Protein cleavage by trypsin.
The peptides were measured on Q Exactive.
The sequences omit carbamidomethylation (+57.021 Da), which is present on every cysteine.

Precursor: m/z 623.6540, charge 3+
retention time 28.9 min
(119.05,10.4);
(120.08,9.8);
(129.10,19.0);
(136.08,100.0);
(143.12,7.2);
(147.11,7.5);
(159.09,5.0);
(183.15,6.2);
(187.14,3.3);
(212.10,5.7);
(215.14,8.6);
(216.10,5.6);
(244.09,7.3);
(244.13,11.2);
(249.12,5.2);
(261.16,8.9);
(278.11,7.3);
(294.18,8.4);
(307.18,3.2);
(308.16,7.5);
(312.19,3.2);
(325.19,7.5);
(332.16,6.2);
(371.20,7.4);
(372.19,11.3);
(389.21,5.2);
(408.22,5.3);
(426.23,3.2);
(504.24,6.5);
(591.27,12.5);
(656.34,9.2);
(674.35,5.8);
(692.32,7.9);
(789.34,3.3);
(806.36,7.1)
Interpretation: NPLTFTLLYNTSDQNK (confidence 99%)
Modified residues: none
Monoisotopic mass: 1867.9316 Da
Mass error: +4.6 ppm
Bond coverage: 11 of 15
Identified fragments: Y immonium 136.08 | y1-18 129.10 | y5 591.27 | y3-17 372.19 | y2-17 244.13 | F immonium 120.08 | b6-18 656.34 | y2 261.16 | internal LT 215.14 | internal PLT-18 294.18 | y6 692.32 | b3 325.19 | b3-17 308.16 | y1 147.11 | y3-18 371.20 | internal DQ 244.09 | internal YN 278.11 | y7 806.36 | y4 504.24 | b6 674.35 | b2 212.10 | internal NT 216.10 | b4-18 408.22 | y3 389.21 | internal TF 249.12 | y7-17 789.34 | internal LT-28 187.14 | internal PLT 312.19 | b4 426.23 | b3-18 307.18